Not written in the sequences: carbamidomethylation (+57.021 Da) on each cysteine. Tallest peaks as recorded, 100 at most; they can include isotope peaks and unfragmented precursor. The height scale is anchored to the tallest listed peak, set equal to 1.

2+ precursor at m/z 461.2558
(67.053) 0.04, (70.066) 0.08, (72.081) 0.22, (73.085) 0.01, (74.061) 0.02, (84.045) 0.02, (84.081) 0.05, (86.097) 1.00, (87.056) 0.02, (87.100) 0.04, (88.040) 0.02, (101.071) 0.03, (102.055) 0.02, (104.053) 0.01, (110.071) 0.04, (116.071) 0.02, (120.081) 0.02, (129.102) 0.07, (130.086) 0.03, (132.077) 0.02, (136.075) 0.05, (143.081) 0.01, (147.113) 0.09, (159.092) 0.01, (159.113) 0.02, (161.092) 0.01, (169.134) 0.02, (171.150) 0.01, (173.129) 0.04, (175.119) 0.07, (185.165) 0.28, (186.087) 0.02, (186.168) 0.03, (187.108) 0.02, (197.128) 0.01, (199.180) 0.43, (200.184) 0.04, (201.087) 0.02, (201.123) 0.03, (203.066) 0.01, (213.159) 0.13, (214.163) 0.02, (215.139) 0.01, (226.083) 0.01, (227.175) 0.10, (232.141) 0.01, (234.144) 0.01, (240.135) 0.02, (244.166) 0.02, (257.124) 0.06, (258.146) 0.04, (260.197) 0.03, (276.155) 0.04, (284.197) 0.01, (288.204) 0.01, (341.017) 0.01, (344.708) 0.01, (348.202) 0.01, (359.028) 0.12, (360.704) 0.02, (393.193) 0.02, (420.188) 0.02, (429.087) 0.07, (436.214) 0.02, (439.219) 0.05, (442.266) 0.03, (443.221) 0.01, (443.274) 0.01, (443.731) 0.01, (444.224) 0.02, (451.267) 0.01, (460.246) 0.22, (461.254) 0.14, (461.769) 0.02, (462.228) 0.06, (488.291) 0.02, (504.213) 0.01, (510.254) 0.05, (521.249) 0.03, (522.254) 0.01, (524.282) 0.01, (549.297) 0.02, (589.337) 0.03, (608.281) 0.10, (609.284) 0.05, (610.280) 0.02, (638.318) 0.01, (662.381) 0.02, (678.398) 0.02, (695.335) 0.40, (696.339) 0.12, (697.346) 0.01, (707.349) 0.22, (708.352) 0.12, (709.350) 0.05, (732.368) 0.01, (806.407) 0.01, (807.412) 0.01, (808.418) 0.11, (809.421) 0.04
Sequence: LLGQAYEK [0.99]
Formula: C42H68N10O13 | Calculated mass: 920.4967 Da | Mass error: +0.3 ppm | Bonds covered: 7 of 7 | Source protein: RanBP2-type domain-containing protein (NEZAVI_LOCUS11291, A0A9P0HI04) | Position in protein: 65-72 | Order not fixed by the main ion series: none
Marked peaks:
| m/z | ion |
|---|---|
| 84.045 | E-H2O immonium |
| 84.081 | K-NH3 immonium |
| 86.097 | L/I immonium |
| 87.100 | L/I immonium M+1 |
| 101.071 | Q immonium |
| 102.055 | E immonium |
| 129.102 | y1-H2O |
| 130.086 | y1-NH3 |
| 136.075 | Y immonium |
| 147.113 | y1 |
| 186.087 | internal GQ |
| 199.180 | a2 |
| 200.184 | a2 M+1 |
| 227.175 | b2 |
| 257.124 | internal GQA |
| 258.146 | y2-H2O |
| 276.155 | y2 |
| 284.197 | b3 |
| 420.188 | internal GQAY |
| 439.219 | y3 |
| 461.254 | p^2 |
| 510.254 | y4 |
| 638.318 | y5 |
| 695.335 | y6 |
| 696.339 | y6 M+1 |
| 697.346 | y6 M+2 |
| 808.418 | y7 |
| 809.421 | y7 M+1 |

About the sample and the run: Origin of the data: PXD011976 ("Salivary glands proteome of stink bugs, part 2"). Sample source (organism): Nezara viridula. Sample details: material: salivary glands; sex and stage: mature female; extract: soluble protein extract, trypsin digest. Digestion protease: trypsin. Instrument used: Q Exactive Plus.